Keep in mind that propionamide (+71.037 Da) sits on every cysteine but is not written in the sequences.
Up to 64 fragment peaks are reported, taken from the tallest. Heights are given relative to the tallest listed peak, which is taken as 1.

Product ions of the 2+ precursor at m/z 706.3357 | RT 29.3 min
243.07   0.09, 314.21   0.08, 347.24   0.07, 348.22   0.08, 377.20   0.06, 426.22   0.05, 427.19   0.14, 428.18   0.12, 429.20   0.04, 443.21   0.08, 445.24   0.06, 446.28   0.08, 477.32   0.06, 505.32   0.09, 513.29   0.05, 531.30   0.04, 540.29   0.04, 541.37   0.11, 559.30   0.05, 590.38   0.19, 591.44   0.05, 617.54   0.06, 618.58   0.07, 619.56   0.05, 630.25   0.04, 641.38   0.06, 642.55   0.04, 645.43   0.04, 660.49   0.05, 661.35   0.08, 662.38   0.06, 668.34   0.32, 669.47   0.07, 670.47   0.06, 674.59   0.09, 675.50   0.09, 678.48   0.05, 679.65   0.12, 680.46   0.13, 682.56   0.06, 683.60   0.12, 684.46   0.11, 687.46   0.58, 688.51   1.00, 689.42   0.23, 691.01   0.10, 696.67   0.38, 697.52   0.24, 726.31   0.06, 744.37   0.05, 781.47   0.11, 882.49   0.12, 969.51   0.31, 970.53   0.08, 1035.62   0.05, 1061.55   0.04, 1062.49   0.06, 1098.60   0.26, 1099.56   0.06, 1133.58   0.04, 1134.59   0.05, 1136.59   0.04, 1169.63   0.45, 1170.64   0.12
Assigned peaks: b2 (243.07), b3 (314.21), y3 (377.20), b4-NH3 (426.22), b4 (443.21), y4 (505.32), b5-NH3 (513.29), y5 (668.34), y5 M+1 (669.47), b7-H2O (726.31), b7 (744.37), y6 (781.47), y7 (882.49), y8 (969.51), y8 M+1 (970.53), b9 (1035.62), y9 (1098.60), y9 M+1 (1099.56), b10 (1136.59), y10 (1169.63), y10 M+1 (1170.64)
Likeliest peptide: NQAESTIYQTEK
Estimated confidence: 99%
Modifications: none; Precursor mass error: -4.1 ppm; Protein: Chaperone protein DnaK (dnaK, Q182E8); Taxon: Clostridioides difficile

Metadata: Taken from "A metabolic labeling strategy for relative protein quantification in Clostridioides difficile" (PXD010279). The material is from Clostridioides difficile 630. Cytosolic protein from sonicated cells, 14N sample mixed 1:1 with 15N heavy standard, SDS-PAGE with 10 gel slices, in-gel trypsin digestion, iRT peptides; nanoLC C18 80 min gradient, LTQ Orbitrap Velos Pro, top-20 DDA. Sample details: strain: 630Δerm; material: cells; extract: cytosolic protein fraction; medium: brain heart infusion (BHI) complex medium; time: late exponential phase; internal standard: 15N-labelled cells grown on 15N-CDCM. Digestion: trypsin. Note that the data were acquired on LTQ Orbitrap Velos with CID fragmentation. The fragment scans are low resolution (about ±0.5 m/z).